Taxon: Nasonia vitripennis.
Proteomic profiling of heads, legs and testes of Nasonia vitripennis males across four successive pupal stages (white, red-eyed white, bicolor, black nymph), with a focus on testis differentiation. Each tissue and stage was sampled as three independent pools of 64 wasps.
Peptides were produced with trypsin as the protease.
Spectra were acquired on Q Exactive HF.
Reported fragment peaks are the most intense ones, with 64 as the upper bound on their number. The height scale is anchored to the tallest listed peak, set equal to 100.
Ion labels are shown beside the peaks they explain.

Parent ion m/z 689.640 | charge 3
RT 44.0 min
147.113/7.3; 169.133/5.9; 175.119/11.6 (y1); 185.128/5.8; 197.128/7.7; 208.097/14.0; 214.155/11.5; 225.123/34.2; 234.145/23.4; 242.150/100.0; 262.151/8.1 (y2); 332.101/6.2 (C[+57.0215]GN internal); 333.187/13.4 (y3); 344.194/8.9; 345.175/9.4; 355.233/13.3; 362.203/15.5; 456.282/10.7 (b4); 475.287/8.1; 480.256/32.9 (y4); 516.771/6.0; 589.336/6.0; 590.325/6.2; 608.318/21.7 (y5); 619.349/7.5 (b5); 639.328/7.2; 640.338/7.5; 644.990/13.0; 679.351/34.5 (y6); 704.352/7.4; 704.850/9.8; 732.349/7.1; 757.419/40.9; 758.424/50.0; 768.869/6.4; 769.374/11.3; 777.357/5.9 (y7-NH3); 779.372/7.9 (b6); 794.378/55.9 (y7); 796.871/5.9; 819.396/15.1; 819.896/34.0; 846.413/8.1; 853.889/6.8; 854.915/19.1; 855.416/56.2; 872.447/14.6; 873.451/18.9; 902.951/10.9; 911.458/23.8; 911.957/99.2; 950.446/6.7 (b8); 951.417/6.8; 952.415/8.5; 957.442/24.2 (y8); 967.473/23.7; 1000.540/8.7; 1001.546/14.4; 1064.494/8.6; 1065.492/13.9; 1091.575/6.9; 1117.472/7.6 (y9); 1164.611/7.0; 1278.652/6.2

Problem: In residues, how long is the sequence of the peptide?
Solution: 17 residues long.

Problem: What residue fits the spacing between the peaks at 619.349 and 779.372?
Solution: The two peaks differ by 160.023; this matches cysteine (C) with carbamidomethylation, residue mass 160.031.

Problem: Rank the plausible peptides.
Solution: VDKIYC[+57.0215]GNC[+57.0215]YDAQFASR (secure)

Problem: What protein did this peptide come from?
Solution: Uncharacterized protein (A0A7M7ING5), residues 927 to 943; it is shared, with other genes numbering 11.

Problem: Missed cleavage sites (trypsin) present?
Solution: After K3; 1 in total.